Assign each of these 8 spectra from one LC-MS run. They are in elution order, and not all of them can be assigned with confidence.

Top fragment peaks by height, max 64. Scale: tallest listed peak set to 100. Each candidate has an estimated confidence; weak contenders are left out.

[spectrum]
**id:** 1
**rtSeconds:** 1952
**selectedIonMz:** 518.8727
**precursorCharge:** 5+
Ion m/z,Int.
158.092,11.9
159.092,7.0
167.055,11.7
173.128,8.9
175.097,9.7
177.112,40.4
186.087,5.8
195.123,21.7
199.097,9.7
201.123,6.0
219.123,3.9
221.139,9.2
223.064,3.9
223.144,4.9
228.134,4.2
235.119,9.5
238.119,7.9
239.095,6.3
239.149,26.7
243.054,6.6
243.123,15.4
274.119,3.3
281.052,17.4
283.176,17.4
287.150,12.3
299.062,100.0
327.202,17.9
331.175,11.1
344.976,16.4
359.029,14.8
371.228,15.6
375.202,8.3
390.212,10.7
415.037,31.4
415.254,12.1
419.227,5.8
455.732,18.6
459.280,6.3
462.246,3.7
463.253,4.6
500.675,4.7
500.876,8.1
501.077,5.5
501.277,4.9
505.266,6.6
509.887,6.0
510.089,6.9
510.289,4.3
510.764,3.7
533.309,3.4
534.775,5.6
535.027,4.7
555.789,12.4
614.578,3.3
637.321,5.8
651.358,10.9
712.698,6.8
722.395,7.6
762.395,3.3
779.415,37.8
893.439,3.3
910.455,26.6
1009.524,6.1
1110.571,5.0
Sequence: NAGVLPHVQKSWYTVMGAGARGYK 90%
Formula: C117H180N34O31S
Calculated monoisotopic mass: 2589.3274 Da
Precursor error: -0.1 ppm
Share of listed intensity explained: 25%
Species: Drosophila melanogaster
Peak identities:
| m/z | ion |
|---|---|
| 779.415 | y8+ |
| 910.455 | y9+ |
| 455.732 | y9++ |
| 555.789 | y11++ |
| 158.092 | a2+ |
| 651.358 | y6+ |
| 390.212 | y8++ |
| 722.395 | y7+ |
| 159.092 | Imm-W |
| 712.698 | y19+++ |
| 505.266 | y10++ |
| 1009.524 | y10+ |
| 186.087 | b2+ |
| 637.321 | y12++ |
| 1110.571 | y11+ |
| 228.134 | internal-AGV |
| 462.246 | internal-PHVQ |
| 762.395 | y8-NH3+ |

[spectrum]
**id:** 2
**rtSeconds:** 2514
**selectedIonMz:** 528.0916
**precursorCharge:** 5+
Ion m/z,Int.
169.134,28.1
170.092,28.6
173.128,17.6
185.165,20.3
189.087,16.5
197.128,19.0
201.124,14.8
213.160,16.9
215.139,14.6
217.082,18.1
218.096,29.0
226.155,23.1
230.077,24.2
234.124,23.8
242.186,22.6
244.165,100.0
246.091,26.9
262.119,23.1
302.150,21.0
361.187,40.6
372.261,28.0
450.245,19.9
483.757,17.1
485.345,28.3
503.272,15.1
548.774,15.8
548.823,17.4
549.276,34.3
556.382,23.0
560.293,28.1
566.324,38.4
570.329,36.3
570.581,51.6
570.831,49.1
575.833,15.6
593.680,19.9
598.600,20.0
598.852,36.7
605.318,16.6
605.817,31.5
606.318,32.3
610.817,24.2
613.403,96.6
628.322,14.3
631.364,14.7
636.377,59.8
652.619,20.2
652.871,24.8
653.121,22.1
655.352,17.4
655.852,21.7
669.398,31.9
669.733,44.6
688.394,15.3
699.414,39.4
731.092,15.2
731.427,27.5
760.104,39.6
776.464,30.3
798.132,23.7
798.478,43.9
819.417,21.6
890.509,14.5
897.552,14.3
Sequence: NMNAKFLKLVVSATNDNYGALKPK 99%
Formula: C118H194N32O34S
Calculated monoisotopic mass: 2635.4156 Da
Precursor error: +2.3 ppm
Share of listed intensity explained: 27%
Peak identities:
| m/z | ion |
|---|---|
| 244.165 | y2+ |
| 613.403 | y6+ |
| 776.464 | y7+ |
| 218.096 | a2+ |
| 485.345 | y4+ |
| 560.293 | y10++ |
| 372.261 | y3+ |
| 246.091 | b2+ |
| 610.817 | y11++ |
| 226.155 | y2-H2O+ |
| 556.382 | y5+ |
| 819.417 | b7+ |
| 503.272 | y9++ |
| 890.509 | y8+ |

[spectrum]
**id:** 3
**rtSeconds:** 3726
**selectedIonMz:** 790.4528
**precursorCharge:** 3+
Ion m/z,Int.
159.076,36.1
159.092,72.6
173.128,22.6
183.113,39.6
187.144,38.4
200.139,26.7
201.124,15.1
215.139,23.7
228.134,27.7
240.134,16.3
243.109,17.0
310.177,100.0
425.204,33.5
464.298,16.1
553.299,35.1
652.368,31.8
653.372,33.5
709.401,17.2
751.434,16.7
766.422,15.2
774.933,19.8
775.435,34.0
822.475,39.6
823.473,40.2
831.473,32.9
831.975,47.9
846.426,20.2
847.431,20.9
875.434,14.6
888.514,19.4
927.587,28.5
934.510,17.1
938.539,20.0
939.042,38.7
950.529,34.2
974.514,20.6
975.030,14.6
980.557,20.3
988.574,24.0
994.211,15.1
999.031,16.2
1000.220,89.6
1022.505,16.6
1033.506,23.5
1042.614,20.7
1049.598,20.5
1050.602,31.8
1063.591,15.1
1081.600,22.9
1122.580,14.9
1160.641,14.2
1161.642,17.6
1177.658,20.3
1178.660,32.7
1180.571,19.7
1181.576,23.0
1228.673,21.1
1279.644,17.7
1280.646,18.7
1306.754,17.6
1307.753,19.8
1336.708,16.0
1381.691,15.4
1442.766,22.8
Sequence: (pyro)-QVATRLGISATFVDPTKLDLIK 90%
Formula: C108H181N27O32
Calculated monoisotopic mass: 2368.3366 Da
Precursor error: -0.0 ppm
Share of listed intensity explained: 23%
Species: Drosophila melanogaster
Peak identities:
| m/z | ion |
|---|---|
| 823.473 | b8+ M+1 |
| 183.113 | a2+ |
| 822.475 | b8+ |
| 187.144 | y3++ |
| 652.368 | b6+ |
| 927.587 | y8+ |
| 1081.600 | b11+ |
| 1442.766 | b14+ |
| 1228.673 | b12+ |
| 1042.614 | y9+ |
| 980.557 | b10+ |
| 709.401 | b7+ |
| 999.031 | b19++ |
| 464.298 | y8++ |
| 1063.591 | b11-H2O+ |
Probable co-eluting peptide: SAFGNVNRWFVTILNQKQVQAVVKDYK [z=4] - b2+ 159.076, y2+ 310.177, y3+ 425.204, y4+ 553.299, y6+ 751.434, b8+ 846.426, y8+ 950.529, y9+ 1049.598, y10+ 1177.658

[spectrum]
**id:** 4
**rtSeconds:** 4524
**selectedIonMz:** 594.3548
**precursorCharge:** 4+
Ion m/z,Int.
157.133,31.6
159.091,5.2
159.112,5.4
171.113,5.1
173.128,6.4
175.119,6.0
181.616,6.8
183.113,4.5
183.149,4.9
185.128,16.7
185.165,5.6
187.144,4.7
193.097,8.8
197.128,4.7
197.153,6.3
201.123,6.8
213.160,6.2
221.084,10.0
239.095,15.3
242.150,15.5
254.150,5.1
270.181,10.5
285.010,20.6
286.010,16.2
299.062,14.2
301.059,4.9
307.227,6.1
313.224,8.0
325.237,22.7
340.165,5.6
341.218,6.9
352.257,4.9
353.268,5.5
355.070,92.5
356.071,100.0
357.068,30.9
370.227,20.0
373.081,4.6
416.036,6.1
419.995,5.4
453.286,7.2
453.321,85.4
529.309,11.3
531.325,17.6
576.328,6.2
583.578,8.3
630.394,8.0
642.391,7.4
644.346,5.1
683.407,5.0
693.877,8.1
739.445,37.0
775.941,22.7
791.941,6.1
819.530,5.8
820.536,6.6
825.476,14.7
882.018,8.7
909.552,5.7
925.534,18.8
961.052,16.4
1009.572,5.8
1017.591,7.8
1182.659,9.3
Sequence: ALGVLASLVWDRALGLPIERPK 99%
Formula: C110H184N30O28
Calculated monoisotopic mass: 2373.3896 Da
Precursor error: +0.2 ppm
Share of listed intensity explained: 29%
Peak identities:
| m/z | ion |
|---|---|
| 739.445 | y6+ |
| 157.133 | a2+ |
| 775.941 | y13++ |
| 370.227 | y6++ |
| 925.534 | y16++ |
| 185.128 | b2+ |
| 961.052 | y17++ |
| 242.150 | b3+ |
| 825.476 | y14++ |
| 529.309 | y4+ |
| 270.181 | internal-LGV |
| 882.018 | y15++ |
| 313.224 | a4+ |
| 1017.591 | y18++ |
| 642.391 | y5+ |
| 341.218 | b4+ |
| 909.552 | y8+ |
| 159.091 | Imm-W |

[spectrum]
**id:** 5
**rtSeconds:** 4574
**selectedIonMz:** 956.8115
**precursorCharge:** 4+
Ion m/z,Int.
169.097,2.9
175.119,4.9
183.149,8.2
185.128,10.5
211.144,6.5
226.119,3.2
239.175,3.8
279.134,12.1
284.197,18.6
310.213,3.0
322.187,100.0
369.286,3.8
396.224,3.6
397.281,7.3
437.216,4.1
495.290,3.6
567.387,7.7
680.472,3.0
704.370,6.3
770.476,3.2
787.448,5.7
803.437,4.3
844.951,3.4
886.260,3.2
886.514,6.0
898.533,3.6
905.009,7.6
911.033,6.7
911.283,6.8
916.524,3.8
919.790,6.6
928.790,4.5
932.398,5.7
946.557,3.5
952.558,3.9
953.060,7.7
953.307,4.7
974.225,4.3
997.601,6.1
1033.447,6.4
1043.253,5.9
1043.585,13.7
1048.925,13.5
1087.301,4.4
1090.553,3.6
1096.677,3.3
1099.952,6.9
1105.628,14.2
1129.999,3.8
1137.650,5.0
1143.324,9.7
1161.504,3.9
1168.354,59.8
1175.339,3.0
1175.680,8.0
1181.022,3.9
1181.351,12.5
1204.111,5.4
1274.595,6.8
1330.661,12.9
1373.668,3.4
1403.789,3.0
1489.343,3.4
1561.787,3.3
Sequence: LAVLLGLPQPPTRVSLIREVVRLNVPQLVSEDFR 90%
Formula: C174H295N49O47
Calculated monoisotopic mass: 3823.2200 Da
Precursor error: -0.8 ppm
Share of listed intensity explained: 54%
Species: Drosophila melanogaster
Peak identities:
| m/z | ion |
|---|---|
| 322.187 | y2+ |
| 1168.354 | b32+++ |
| 284.197 | b3+ |
| 1105.628 | y29+++ |
| 1048.925 | y27+++ |
| 1181.351 | y31+++ M+1 |
| 185.128 | b2+ |
| 1143.324 | y30+++ |
| 567.387 | b6+ |
| 397.281 | b4+ |
| 175.119 | y1+ |
| 437.216 | y3+ |
| 952.558 | p-NH3++++ |
| 1181.022 | y31+++ |
| 369.286 | a4+ |
| 396.224 | internal-GLPQ |
| 1090.553 | y9+ |
| 226.119 | internal-PQ |
| 680.472 | b7+ |
Probable co-eluting peptide: LPPTFLDASKIANEVLQTGYDYTEGK [z=3] - b2+ 211.144, y8+ 932.398, y9+ 1033.447, y10+ 1161.504, y11+ 1274.595, y12+ 1373.668

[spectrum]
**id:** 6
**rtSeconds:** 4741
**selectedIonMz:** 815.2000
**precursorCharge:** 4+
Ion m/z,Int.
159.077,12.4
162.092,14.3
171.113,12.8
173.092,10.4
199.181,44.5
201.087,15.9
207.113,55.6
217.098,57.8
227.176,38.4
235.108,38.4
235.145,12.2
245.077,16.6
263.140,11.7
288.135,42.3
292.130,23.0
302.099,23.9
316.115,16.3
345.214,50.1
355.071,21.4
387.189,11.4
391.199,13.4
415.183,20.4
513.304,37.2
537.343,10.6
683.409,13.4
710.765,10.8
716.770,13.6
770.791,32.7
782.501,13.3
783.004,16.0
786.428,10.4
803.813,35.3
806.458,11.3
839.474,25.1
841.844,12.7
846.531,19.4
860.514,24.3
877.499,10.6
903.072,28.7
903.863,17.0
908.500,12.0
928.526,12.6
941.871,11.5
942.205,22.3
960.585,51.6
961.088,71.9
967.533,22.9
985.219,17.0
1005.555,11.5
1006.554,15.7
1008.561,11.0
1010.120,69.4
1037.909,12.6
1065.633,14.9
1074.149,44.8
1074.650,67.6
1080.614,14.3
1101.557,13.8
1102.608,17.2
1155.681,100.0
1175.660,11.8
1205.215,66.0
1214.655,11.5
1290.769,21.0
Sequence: LIVYNNLAMTQIKIAAYDAALQSVEHVLR 60%
Peak identities:
| m/z | ion |
|---|---|
| 199.181 | a2+ |
| 227.176 | b2+ |
| 839.474 | y7+ |
| 967.533 | y8+ |
| 1080.614 | y9+ |
| 1214.655 | y22++ |

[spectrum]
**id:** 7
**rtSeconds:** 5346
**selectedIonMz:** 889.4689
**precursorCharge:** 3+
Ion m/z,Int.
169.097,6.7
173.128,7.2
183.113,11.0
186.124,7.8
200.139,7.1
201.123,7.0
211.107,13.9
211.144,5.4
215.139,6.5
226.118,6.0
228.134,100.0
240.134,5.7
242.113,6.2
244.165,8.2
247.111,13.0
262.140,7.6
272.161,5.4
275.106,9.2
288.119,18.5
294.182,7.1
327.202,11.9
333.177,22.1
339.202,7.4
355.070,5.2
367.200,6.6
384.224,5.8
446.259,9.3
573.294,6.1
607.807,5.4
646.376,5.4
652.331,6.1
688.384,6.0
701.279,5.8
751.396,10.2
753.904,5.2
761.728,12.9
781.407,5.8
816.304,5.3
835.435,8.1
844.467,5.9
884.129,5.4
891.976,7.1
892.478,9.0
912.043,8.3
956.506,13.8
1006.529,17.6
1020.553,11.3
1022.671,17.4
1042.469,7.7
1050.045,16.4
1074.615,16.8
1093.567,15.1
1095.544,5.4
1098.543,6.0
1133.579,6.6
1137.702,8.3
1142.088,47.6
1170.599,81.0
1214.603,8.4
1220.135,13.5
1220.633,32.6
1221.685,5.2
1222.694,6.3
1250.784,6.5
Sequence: LNVGPSSTQLYMVRTMLESLIADK 99%
Formula: C116H196N30O37S2
Calculated monoisotopic mass: 2665.3819 Da
Precursor error: +1.1 ppm
Share of listed intensity explained: 62%
Peak identities:
| m/z | ion |
|---|---|
| 228.134 | b2+ |
| 1170.599 | y21++ |
| 1142.088 | y20++ |
| 1220.633 | y22++ M+1 |
| 333.177 | y3+ |
| 1006.529 | y17++ |
| 1050.045 | y18++ |
| 1093.567 | y19++ |
| 211.107 | b2-NH3+ |
| 1220.135 | y22++ |
| 327.202 | b3+ |
| 183.113 | internal-SL-H2O |
| 446.259 | y4+ |
| 892.478 | y15++ M+1 |
| 835.435 | y14++ |
| 262.140 | y2+ |
| 173.128 | internal-SL-CO |
| 200.139 | a2+ |
| 891.976 | y15++ |
| 201.123 | internal-SL |
| 1133.579 | y20-NH3++ |
| 367.200 | b4-NH3+ |
| 242.113 | internal-GPS |
| 688.384 | y12++ |
| 384.224 | b4+ |
| 646.376 | y6+ |
| 753.904 | y13++ |

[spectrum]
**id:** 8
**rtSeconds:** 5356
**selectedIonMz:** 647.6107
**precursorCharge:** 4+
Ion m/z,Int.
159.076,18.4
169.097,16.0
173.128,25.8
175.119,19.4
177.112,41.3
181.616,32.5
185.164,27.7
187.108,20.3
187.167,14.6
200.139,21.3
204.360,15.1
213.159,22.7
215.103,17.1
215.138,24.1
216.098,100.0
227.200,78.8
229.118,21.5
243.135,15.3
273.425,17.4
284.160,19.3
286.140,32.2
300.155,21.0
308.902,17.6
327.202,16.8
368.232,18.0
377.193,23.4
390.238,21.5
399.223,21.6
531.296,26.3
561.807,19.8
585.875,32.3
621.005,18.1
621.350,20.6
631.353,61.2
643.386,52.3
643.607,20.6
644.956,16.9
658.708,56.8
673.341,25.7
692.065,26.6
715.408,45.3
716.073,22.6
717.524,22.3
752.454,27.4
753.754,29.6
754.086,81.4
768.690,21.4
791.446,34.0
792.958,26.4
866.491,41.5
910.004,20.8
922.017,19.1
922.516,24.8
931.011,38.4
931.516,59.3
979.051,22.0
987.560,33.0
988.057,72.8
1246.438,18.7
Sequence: TNLDAVIEFAIDDSLLVRRITGR 90%
Formula: C113H191N33O36
Calculated monoisotopic mass: 2586.4129 Da
Precursor error: +0.3 ppm
Share of listed intensity explained: 45%
Species: Drosophila melanogaster
Peak identities:
| m/z | ion |
|---|---|
| 216.098 | b2+ |
| 988.057 | y17++ M+1 |
| 931.516 | y16++ M+1 |
| 658.708 | y17+++ |
| 643.386 | y11++ |
| 715.408 | y19+++ |
| 866.491 | y15++ |
| 931.011 | y16++ |
| 791.446 | y21+++ |
| 987.560 | y17++ |
| 585.875 | y10++ |
| 286.140 | internal-DAV |
| 753.754 | y20+++ |
| 792.958 | y14++ |
| 922.516 | y16-H2O++ M+1 |
| 979.051 | y17-NH3++ |
| 399.223 | internal-LDAV |
| 300.155 | internal-LDA |
| 175.119 | y1+ |
| 922.017 | y16-H2O++ |
| 621.005 | y16+++ |

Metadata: The specimen is from Drosophila melanogaster. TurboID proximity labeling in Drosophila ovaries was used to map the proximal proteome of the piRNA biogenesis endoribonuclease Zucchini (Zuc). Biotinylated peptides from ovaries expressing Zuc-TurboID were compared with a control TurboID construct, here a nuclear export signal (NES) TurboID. Experimental condition: material: ovary; genotype: transgenic Zucchini-TurboID; treatment: bait: Zucchini-TurboID; extract: streptavidin-enriched biotinylated peptides. Cleaved with trypsin. Which instrument and fragmentation? Orbitrap Eclipse and HCD.